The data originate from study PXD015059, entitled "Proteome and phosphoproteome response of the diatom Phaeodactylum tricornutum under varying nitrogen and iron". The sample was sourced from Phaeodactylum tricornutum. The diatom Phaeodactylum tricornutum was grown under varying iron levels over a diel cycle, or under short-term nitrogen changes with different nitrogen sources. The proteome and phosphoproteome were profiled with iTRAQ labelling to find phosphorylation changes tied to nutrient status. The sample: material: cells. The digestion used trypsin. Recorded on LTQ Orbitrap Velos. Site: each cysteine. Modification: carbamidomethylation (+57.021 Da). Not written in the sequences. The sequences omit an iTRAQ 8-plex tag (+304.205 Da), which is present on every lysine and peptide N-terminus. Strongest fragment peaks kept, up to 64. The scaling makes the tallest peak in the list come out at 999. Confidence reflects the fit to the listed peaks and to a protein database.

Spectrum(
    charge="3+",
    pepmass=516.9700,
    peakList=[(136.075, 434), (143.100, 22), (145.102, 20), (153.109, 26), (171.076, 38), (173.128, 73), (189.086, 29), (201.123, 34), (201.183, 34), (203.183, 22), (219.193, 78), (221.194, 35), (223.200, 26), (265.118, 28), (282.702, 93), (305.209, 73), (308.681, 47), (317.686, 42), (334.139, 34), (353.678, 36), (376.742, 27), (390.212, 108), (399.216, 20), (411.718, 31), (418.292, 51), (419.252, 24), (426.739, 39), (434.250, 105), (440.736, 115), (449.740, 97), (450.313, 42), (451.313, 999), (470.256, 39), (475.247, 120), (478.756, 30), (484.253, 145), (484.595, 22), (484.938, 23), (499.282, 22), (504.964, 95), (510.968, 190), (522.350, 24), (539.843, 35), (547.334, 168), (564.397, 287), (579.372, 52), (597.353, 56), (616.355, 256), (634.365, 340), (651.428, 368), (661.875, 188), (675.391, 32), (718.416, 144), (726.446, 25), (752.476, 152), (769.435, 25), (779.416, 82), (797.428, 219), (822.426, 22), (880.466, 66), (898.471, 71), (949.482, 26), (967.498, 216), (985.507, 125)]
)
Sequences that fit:
#1 ELSYTSIK, probable
PTMs: only the fixed ones
Molecular formula: C56[13C]14H117N15[15N]2O21
Calculated mass: 1547.9020 Da
Precursor error: -8.9 ppm
Matched intensity: 69%
From protein: Uncharacterized protein (PTTT1_LOCUS16553, A0A8J9TJ69)
Neutral mass: 1547.888 Da
Identified fragments: 136.075 is immonium Y, 171.076 is TS-H2O internal, 173.128 is LS-CO internal, 189.086 is TS internal, 201.123 is LS internal, 265.118 is YT internal, 282.702 is y2 2+, 305.209 is whole tag, 376.742 is y4 2+, 434.250 is b1, 451.313 is y1, 510.968 is parent-H2O 3+, 547.334 is b2, 564.397 is y2, 616.355 is b3-H2O, 634.365 is b3, 651.428 is y3, 752.476 is y4, 769.435 is a4, 779.416 is b4-H2O, 797.428 is b4, 880.466 is b5-H2O, 898.471 is b5, 967.498 is b6-H2O, 985.507 is b6